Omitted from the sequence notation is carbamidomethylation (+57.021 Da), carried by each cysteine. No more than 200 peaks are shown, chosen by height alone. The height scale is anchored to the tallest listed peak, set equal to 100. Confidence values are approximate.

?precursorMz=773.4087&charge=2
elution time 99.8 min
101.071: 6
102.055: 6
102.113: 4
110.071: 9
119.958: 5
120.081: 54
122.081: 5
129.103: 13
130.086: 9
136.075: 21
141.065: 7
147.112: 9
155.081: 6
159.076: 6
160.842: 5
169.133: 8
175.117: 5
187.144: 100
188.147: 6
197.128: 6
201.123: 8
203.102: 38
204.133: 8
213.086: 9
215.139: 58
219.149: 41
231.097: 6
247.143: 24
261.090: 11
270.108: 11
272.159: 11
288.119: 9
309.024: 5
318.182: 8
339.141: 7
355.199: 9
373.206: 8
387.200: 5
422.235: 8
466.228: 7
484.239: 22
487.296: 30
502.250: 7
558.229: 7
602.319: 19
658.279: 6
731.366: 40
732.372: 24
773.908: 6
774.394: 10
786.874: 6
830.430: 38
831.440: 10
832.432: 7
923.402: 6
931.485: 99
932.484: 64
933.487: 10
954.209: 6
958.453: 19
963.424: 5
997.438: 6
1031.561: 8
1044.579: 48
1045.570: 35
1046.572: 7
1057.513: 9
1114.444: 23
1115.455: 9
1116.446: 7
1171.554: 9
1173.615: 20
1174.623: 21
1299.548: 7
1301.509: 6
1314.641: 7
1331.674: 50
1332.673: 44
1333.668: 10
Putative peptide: TLGTEITVEDQLAR
Match confidence: 99%
Modifications: none
Elemental formula: C65H112N18O25
Calculated monoisotopic mass: 1544.8046 Da
Error: -1.1 ppm
Bond coverage: 10 of 13
Species: Homo sapiens
Precursor neutral mass: 1544.803 Da
Order taken from the database: T1-L2, Q11-A13
Labelled peaks:
- 101.071: Imm-Q
- 102.055: Imm-E
- 141.065: GT-H2O internal
- 159.076: GT internal
- 175.117: y1
- 187.144: a2
- 188.147: a2 isotope
- 197.128: b2-H2O
- 201.123: TV internal
- 203.102: TE-CO internal
- 213.086: TE-H2O internal
- 215.139: b2
- 231.097: TE internal
- 270.108: GTE-H2O internal
- 272.159: b3
- 288.119: GTE internal
- 355.199: b4-H2O
- 373.206: b4
- 484.239: b5-H2O
- 487.296: y4
- 502.250: b5
- 602.319: y5
- 731.366: y6
- 732.372: y6 isotope
- 830.430: y7
- 831.440: y7 isotope
- 931.485: y8
- 932.484: y8 isotope
- 933.487: y8 2nd isotope
- 1044.579: y9
- 1173.615: y10
- 1174.623: y10 isotope
- 1314.641: y12-NH3
- 1331.674: y12
- 1332.673: y12 isotope
- 1333.668: y12 2nd isotope

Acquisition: The specimen is from Homo sapiens. Experimental condition: method: Q Exactive, LC-MS/MS. Fragmentation = HCD.